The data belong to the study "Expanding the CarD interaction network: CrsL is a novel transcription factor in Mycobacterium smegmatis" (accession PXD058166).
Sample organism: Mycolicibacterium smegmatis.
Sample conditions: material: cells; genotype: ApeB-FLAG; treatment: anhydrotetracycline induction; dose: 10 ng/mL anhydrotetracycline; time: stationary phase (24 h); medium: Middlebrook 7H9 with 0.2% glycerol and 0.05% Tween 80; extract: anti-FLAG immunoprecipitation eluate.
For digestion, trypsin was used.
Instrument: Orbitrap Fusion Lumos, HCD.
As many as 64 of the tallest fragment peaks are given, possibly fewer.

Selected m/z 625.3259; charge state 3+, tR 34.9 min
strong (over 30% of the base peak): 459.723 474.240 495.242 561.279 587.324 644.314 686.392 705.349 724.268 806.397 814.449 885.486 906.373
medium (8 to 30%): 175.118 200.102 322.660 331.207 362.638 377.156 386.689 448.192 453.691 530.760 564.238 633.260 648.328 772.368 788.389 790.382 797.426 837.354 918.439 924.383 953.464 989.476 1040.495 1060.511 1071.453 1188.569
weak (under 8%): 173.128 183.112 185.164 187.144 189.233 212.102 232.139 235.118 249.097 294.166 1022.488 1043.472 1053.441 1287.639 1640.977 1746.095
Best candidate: [Gln->pyro-Glu]-QHQALTQQAAQVIGNQR (99%)
Modifications: cyclisation to pyroglutamate on the N-terminus
Chemical formula: C78H128N28O26
Theoretical neutral mass: 1872.9555 Da
Precursor error: +0.2 ppm
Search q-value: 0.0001
From protein: 35 kDa protein (MSMEG_2695, A0QVU2)
Neutral mass: 1872.956 Da
Residues the ladder does not order: Q1-H2, T6-Q7, G14-Q16
Peak labels:
175.118 y1
474.240 y4
587.324 y5
294.166 y5^2
686.392 y6
814.449 y7
885.486 y8
249.097 b2
377.156 b3
448.192 b4
561.279 b5
790.382 b7
918.439 b8
459.723 b8^2
989.476 b9
495.242 b9^2
1060.511 b10
530.760 b10^2
1188.569 b11
1287.639 b12
797.426 y7-NH3
322.660 b6-H2O^2
772.368 b7-H2O
386.689 b7-H2O^2
200.102 int. QA